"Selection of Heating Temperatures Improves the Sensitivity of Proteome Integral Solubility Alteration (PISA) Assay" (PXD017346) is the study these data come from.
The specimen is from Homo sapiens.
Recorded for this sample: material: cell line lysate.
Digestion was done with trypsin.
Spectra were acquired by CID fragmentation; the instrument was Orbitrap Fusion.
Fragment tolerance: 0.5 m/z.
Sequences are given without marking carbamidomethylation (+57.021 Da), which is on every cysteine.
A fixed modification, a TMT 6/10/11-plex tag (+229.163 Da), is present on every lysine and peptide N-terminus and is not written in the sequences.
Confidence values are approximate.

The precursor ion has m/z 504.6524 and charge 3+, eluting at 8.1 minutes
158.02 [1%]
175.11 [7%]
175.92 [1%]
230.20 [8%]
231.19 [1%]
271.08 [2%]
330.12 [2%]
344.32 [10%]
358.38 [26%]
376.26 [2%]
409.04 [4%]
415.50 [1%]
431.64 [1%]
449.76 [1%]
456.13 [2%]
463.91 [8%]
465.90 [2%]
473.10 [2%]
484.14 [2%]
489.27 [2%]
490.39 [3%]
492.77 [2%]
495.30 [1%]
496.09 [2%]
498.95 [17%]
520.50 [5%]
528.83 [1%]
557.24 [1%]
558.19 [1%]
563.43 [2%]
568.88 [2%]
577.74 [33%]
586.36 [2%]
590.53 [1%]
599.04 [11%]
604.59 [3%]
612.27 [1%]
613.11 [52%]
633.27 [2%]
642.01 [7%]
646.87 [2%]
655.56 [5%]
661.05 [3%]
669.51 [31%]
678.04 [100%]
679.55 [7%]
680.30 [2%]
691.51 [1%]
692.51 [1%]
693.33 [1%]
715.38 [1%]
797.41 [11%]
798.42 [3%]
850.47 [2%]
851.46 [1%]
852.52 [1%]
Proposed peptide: QKPNLNAIR 0.99
Modifications: only the fixed ones | Mass error: +0.3 ppm | Intensity explained: 48% | Bond coverage: 5 of 8 | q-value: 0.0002 | Protein match: Histone deacetylase 7 (HDAC7, Q8WUI4) | Organism: Homo sapiens | Observed mass: 1510.935 Da | Residues the ladder does not order: Q1-K2, P3-N4, N6-A7
Labelled peaks: {"b7^2": 613.11, "y8^2 or b6^2": 577.74, "b8^2": 669.51, "b2^2 or b1": 358.38, "precursor-H2O^3": 498.95, "y7": 797.41, "b4^2": 463.91, "y1": 175.11, "b5^2": 520.50, "y7+i": 798.42, "y4": 473.10}